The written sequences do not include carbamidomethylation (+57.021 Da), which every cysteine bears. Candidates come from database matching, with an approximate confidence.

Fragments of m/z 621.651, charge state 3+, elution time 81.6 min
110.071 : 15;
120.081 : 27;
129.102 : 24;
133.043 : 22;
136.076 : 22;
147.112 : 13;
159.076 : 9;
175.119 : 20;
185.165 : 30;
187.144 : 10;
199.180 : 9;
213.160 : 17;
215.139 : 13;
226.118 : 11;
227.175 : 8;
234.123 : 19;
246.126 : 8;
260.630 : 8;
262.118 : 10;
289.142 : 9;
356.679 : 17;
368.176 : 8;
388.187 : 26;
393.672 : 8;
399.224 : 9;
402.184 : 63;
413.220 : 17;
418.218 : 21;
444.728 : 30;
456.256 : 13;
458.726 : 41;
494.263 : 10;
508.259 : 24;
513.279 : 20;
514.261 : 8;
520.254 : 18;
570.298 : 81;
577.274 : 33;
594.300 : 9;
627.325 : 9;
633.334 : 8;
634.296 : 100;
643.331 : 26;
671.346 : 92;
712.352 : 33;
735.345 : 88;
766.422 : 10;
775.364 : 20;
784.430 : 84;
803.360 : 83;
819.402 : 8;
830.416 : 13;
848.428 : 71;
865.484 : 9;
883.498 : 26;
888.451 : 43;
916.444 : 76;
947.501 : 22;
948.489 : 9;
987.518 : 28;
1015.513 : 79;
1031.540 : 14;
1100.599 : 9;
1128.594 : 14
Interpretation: NFRPQCIVLTGGPM[Oxidation]TR
Confidence: highly likely, 85%
Competing matches: NFRPQCIVLTGGP[Oxidation]MTR (less likely, 15%)
These differ only in where the modification sits.
PTMs: oxidation on M14
Molecular formula: C79H131N25O23S2
Calculated monoisotopic mass: 1861.9291 Da
From protein: Solute carrier family 12 member 1 (Slc12a1, P55014)
Protein positions: 675-690
Taxon: Mus musculus
Ions assigned (top candidate):
y6	634.296
y7-CH4SO	671.346
y7	735.345
y8-CH4SO	784.430
b6	803.360
y6-CH4SO	570.298
b8	1015.513
b7	916.444
y8	848.428
b6++	402.184
a7	888.451
b7++	458.726
y5	577.274
int(IV-CO)	185.165
a8	987.518
imm(F)	120.081
y9-CH4SO	883.498
b5	643.331
b8++	508.259
imm(C(cam))	133.043
y9	947.501
b3	418.218
a6	775.364
y1	175.119
y5-CH4SO	513.279
a2	234.123
y4	520.254
int(IV)	213.160
b9	1128.594
y8-H2O	830.416
y4-CH4SO	456.256
int(LT)	215.139
int(PQ)	226.118
int(LT-CO)	187.144
b2	262.118
y5++	289.142
a9	1100.599
int(TG)	159.076
y4++	260.630
b6-NH3++	393.672
y7++	368.176

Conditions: Taxonomy: Mus musculus. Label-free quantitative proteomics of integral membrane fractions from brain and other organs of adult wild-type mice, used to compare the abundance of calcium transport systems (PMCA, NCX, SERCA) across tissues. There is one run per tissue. Sample details: genotype: wild type; material: kidney; extract: integral membrane fraction (carbonate-extracted); time: adult. For digestion, trypsin was used.